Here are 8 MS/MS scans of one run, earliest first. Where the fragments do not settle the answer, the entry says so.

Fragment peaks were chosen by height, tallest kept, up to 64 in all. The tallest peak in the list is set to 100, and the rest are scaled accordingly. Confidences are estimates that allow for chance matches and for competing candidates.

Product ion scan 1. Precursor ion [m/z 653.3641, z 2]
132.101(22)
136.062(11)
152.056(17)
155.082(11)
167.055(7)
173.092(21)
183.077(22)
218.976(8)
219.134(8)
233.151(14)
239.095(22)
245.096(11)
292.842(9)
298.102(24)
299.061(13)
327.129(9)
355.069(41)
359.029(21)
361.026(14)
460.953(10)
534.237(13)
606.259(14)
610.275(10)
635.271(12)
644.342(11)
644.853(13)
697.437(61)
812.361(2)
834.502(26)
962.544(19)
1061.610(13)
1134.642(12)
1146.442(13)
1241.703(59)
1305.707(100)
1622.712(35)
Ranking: {"M(+15.99)PVQHPRLQAL": 0.95}
Mass error: +8.7 ppm
Source protein: Transcription factor Jun (JUN, P05412)
Measured neutral mass: 1304.714 Da
Stretches of unproven order: M1-P2, P6-A10
Peaks accounted for:
- 1305.707: prec
- 697.437: y6
- 834.502: y7
- 132.101: y1
- 962.544: y8
- 1061.610: y9
- 644.853: prec-NH3^2
- 245.096: b2
- 644.342: prec-H2O^2

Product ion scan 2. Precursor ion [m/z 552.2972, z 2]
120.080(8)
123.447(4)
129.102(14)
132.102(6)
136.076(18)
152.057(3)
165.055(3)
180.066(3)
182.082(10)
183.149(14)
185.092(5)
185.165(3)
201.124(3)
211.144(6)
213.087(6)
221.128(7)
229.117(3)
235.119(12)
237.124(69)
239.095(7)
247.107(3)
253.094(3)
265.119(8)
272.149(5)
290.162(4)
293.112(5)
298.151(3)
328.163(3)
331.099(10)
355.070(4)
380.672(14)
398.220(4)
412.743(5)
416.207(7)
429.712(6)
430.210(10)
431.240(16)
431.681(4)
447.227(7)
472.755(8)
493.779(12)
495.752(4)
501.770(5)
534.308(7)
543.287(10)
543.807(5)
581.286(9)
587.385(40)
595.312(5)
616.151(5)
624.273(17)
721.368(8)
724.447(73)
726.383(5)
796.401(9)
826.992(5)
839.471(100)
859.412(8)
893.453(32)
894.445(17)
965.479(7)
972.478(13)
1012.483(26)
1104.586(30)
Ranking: {"TYDHSRVLL": 0.98}
Mass error: +2.5 ppm
Source protein: Receptor-type tyrosine-protein phosphatase N2 (PTPRN2, Q92932)
Measured neutral mass: 1102.580 Da
Stretches of unproven order: S5-R6
Peaks accounted for:
- 839.471: y7
- 724.447: y6
- 237.124: a2
- 587.385: y5
- 136.076: imm. Y
- 380.672: b6^2
- 972.478: b8
- 430.210: b7^2
- 543.287: prec-H2O^2
- 265.119: b2
- 859.412: b7
- 132.102: y1
- 501.770: y8^2
- 253.094: int(DH)
- 247.107: b2-H2O

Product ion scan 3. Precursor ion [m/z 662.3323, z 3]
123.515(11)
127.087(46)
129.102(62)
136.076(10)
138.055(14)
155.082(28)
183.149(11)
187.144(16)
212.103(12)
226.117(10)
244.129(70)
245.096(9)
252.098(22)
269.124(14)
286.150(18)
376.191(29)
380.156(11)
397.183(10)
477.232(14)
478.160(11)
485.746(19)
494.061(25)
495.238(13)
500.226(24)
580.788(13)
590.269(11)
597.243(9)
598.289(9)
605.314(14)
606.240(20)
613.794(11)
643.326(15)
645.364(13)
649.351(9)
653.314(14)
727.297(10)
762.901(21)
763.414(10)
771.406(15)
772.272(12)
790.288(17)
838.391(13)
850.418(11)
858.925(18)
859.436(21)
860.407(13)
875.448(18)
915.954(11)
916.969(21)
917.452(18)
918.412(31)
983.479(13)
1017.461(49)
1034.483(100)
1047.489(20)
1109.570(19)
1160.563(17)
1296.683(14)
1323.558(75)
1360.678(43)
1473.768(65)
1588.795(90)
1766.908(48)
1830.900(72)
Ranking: {"GPNQDLTVLEM(+15.99)KRENPQ": 0.99}
Mass error: +3.4 ppm
Source protein: Protein OS-9 (OS9, Q13438)
Measured neutral mass: 1983.975 Da
Stretches of unproven order: T7-V8, E10-M11, K12-N15, P16-Q17
Peaks accounted for:
- 1588.795: y13
- 1830.900: y15
- 244.129: y2
- 1473.768: y12
- 1766.908: y15-CH4SO
- 127.087: a2
- 1360.678: y11
- 155.082: b2
- 252.098: b3-NH3
- 1047.489: y8
- 858.925: y14^2
- 1160.563: y9
- 643.326: y16^3
- 771.406: y6
- 1296.683: y11-CH4SO
- 269.124: b3
- 580.788: y9^2
- 850.418: y14-NH3^2
- 380.156: b4-NH3
- 915.954: y15^2
- 397.183: b4
- 226.117: y2-H2O

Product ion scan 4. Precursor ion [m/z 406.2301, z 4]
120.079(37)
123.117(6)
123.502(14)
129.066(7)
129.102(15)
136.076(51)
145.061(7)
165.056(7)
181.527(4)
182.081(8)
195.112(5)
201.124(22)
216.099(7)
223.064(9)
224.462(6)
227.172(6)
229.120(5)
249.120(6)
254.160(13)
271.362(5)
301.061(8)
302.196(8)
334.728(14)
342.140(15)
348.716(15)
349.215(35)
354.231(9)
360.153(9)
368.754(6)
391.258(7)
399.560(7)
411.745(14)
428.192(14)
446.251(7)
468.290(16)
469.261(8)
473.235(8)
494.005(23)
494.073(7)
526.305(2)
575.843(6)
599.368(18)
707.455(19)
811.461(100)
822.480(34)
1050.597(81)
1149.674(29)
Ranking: {"SGSQIVDIDKRKYL": 0.99}
Mass error: +4.8 ppm
Source protein: Gamma-aminobutyric acid receptor-associated protein-like 2 (GABARAPL2, P60520)
Measured neutral mass: 1620.891 Da
Stretches of unproven order: S1-G2, S3-Q4, K10-L14
Peaks accounted for:
- 1050.597: y8
- 136.076: imm. Y
- 822.480: y6
- 1149.674: y9
- 707.455: y5
- 468.290: y7^2
- 342.140: b4-H2O
- 411.745: y6^2
- 354.231: y5^2
- 360.153: b4
- 473.235: b5
- 145.061: b2

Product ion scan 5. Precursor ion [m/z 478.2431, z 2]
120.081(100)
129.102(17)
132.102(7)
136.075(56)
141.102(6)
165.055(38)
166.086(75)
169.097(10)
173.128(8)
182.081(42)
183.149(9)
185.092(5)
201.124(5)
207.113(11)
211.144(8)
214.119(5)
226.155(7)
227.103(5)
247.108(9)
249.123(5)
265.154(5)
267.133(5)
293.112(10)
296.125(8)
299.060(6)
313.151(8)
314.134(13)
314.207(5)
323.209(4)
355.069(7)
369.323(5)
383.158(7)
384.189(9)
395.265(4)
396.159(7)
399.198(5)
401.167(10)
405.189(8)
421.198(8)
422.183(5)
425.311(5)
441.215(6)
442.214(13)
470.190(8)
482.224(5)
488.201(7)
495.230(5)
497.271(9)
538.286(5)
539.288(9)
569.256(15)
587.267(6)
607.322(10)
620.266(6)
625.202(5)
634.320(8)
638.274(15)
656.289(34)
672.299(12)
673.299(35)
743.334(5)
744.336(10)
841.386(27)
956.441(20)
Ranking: unknown
Measured neutral mass: 954.472 Da

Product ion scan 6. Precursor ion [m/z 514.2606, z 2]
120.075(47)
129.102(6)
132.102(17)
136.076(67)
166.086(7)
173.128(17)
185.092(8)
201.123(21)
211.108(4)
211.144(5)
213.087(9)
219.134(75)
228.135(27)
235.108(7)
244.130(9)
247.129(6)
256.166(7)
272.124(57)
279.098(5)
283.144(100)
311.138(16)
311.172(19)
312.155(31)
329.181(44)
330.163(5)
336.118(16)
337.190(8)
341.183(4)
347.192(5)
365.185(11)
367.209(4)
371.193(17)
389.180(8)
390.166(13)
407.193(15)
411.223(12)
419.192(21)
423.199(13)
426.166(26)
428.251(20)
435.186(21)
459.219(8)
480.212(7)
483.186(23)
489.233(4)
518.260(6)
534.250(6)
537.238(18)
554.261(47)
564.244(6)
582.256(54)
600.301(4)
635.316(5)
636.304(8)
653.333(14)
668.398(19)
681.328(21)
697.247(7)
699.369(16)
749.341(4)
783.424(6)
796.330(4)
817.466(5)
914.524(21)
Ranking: {"FYDGVVQTV": 0.95}
Mass error: +4.3 ppm
Source protein: PHD finger protein 20 (PHF20, Q9BVI0)
Measured neutral mass: 1026.507 Da
Stretches of unproven order: F1-Y2, T8-V9
Peaks accounted for:
- 283.144: a2
- 219.134: y2
- 136.076: imm. Y
- 272.124: int(DGV)
- 582.256: b5
- 554.261: a5
- 329.181: y3-H2O
- 228.135: int(VQ)
- 426.166: b3
- 483.186: b4
- 435.186: int(YDGV)
- 681.328: b6
- 201.123: y2-H2O
- 428.251: y4-H2O
- 371.193: int(DGVV)
- 311.138: b2
- 699.369: y7-H2O
- 336.118: int(YDG)
- 653.333: a6
- 256.166: int(GVV)
- 564.244: b5-H2O
- 279.098: int(YD)
- 347.192: y3
- 330.163: y3-NH3

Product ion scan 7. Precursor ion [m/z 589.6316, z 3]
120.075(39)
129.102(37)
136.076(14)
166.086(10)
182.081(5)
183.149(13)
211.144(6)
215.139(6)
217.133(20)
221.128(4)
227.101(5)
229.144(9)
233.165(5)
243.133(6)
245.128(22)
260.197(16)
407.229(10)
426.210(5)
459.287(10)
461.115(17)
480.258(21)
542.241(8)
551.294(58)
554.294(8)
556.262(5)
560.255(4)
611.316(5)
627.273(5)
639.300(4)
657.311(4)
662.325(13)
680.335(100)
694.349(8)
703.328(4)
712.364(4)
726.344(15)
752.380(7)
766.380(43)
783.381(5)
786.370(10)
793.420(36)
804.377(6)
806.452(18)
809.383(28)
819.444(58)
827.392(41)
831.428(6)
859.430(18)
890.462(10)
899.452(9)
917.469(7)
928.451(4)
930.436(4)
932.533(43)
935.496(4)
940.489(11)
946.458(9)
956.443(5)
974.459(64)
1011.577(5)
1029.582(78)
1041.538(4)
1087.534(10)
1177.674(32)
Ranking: {"DPEREVTFLEASRFA": 0.99}
Mass error: +5.3 ppm
Source protein: Ras-related protein Rab-4B (RAB4B, P61018)
Measured neutral mass: 1765.873 Da
Stretches of unproven order: D1-E5, S12-A15
Peaks accounted for:
- 680.335: y6
- 974.459: b8
- 551.294: y5
- 827.392: b7
- 793.420: y7
- 809.383: b7-H2O
- 480.258: y4
- 726.344: b6
- 662.325: y6-H2O
- 940.489: y8
- 1087.534: b9
- 946.458: a8
- 956.443: b8-H2O
- 627.273: b5
- 611.316: int(PEREV)
- 712.364: int(PEREVT)
- 1041.538: y9
Looks chimeric with: FPISEETIKL, charge 2, m/z 588.83; its peaks: b2 245.128, y2 260.197, b6 703.328, b7 804.377, y7 819.444, y8 932.533, y9 1029.582

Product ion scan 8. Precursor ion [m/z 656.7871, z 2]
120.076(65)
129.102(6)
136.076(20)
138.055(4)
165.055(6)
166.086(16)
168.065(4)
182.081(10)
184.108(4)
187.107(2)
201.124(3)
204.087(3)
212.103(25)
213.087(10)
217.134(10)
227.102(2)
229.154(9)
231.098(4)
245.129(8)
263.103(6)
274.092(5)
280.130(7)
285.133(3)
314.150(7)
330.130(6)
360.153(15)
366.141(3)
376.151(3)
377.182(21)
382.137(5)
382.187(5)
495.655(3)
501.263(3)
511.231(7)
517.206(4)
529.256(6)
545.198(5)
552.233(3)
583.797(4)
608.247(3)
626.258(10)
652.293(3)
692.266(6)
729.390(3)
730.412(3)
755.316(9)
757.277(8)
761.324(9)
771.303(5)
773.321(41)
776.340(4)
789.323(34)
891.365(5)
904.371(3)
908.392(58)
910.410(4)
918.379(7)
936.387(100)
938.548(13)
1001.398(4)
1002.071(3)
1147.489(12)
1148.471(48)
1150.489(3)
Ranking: {"FPFHEDYPNF": 0.95}
Mass error: +2.7 ppm
Source protein: Dimethylaniline monooxygenase [N-oxide-forming] 4 (FMO4, P31512)
Measured neutral mass: 1311.560 Da
Stretches of unproven order: F1-P2, F3-H4, E5-D6
Peaks accounted for:
- 936.387: b7
- 908.392: a7
- 1148.471: y9-NH3
- 773.321: b6
- 789.323: int(PFHEDY)
- 212.103: int(PN)
- 377.182: y3
- 136.076: imm. Y
- 166.086: y1
- 360.153: y3-NH3
- 1147.489: b9
- 217.134: a2
- 626.258: int(PFHED)
- 755.316: b6-H2O
- 245.129: b2
- 280.130: y2
- 918.379: b7-H2O
- 511.231: int(PFHE)
- 529.256: b4
- 263.103: y2-NH3
- 545.198: int(HEDY)
- 382.187: int(PFH)
- 382.137: int(HED)
- 184.108: int(PN-CO)
- 376.151: int(DYP)
- 501.263: a4
- 285.133: int(FH)

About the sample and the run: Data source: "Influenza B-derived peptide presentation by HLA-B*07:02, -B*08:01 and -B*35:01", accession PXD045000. The biological source of the sample is Homo sapiens. The study identifies influenza B virus peptides presented by HLA-B*07:02, -B*08:01 and -B*35:01, using C1R B-lymphoblastoid cells transfected with each allele, infected with influenza B or left uninfected, and profiling HLA class I immunopeptidomes. This deposit holds the uninfected C1R.B*07:02 and C1R.B*35:01 samples, each split into 9 peptide fraction pools. The sample: strain: C1R.B*35:01; material: B-lymphoblastoid cells; genotype: transfected with HLA-B*35:01; treatment: uninfected; extract: HLA class I peptides immunopurified with W6/32 antibody; fraction: pool 7. Which protease was used? None; the peptides were measured undigested. Data were collected on Q Exactive.